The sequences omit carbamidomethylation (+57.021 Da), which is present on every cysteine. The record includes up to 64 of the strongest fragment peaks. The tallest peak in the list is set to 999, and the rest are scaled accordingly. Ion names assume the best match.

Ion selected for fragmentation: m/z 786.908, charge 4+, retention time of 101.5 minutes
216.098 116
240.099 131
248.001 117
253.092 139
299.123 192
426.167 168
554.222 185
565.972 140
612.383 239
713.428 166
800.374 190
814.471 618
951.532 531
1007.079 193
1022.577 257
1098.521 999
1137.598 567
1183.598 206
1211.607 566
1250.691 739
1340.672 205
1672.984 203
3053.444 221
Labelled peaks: 612.383 [y5]; 713.428 [y6 +T]; 814.471 [y7 +T]; 951.532 [y8 +H]; 1022.577 [y9 +A]; 1137.598 [y10 +D]; 1250.691 [y11 +I]; 1098.521 [b10]; 1211.607 [b11 +I]
Peptide call: AQEVAREENAIQQENAIIDAHTTPLINR (90%)
Share of listed intensity explained: 66% | Measured neutral mass: 3143.603 Da

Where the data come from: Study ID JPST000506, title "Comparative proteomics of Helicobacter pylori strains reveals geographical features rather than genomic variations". Conditions of this sample: organism: Helicobacter pylori. The peptides result from digestion with trypsin.